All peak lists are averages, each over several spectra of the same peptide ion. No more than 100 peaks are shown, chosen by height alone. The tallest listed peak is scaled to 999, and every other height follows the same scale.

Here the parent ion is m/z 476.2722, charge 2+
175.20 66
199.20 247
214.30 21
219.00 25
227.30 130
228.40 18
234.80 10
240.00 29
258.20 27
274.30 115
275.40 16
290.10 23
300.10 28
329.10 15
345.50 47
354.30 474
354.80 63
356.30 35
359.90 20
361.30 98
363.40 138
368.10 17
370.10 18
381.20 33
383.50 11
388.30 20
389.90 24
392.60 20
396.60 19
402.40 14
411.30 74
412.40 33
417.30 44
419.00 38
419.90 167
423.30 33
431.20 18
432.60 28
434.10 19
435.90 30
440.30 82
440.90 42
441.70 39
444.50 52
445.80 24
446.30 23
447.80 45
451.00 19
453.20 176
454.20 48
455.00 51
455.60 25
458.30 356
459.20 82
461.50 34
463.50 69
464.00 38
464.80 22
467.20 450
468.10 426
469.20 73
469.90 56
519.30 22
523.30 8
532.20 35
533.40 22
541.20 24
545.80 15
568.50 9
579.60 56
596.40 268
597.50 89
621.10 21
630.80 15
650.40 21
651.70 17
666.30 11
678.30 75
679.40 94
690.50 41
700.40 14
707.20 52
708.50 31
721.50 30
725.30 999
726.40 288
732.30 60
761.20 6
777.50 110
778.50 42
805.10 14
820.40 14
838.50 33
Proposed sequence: LIEQGHVR (prob. 99%)
Formula: C41H70N14O12
Intensity explained: 53%
Backbone bonds with an ion: 6 of 7
Protein: U3 small nucleolar ribonucleoprotein protein imp3 (imp3, O13835)
Protein positions: 130-137
Stretches of unproven order: Q4-G5
Ion assignments: y1 = 175.20, a2 = 199.20, b2 = 227.30, y2 = 274.30, y6-H2O++ = 354.30, b3 = 356.30, y6++ = 363.40, y3 = 411.30, y7++ = 419.90, prec-H2O++ = 467.20, y5 = 596.40, y5 iso1 = 597.50, y6 = 725.30, y6 iso1 = 726.40, b7 = 777.50, b7 iso1 = 778.50, y7 = 838.50

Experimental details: organism=Schizosaccharomyces pombe. Peptides were fragmented with CID. Fragment m/z values are accurate only to about 0.5.